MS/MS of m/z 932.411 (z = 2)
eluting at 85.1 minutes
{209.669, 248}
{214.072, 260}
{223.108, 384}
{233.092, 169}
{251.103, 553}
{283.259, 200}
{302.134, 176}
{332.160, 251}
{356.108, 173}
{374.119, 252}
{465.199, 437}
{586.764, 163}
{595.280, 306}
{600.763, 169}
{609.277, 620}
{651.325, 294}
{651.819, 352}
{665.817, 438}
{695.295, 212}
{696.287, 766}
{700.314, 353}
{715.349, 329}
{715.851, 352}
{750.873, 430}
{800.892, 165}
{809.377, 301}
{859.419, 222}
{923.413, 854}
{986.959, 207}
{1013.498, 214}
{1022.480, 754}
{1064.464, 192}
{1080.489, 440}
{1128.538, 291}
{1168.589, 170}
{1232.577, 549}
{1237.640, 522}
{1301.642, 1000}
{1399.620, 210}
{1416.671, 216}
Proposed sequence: YSVDPS[Phospho]IVNISDEM[Oxidation]AK (confidence 0.90)
Neutral mass: 1862.807 Da
Matched peaks: a2 at 223.108, b2-H2O at 233.092, b2 at 251.103, int SVD at 302.134, b3-H2O at 332.160, b4 at 465.199, y12-H3PO4++ at 651.325, y6 at 696.287, y12++ at 700.314, y7 at 809.377, y8-CH4SO at 859.419, y8 at 923.413, y9 at 1022.480, y12-H3PO4 at 1301.642, y12 at 1399.620, y13-H3PO4 at 1416.671

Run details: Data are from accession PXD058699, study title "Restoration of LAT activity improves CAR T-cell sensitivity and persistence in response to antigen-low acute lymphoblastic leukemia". Species of origin: Homo sapiens. The sample was digested using trypsin. The spectra come from Q Exactive HF-X, and fragmentation was by HCD.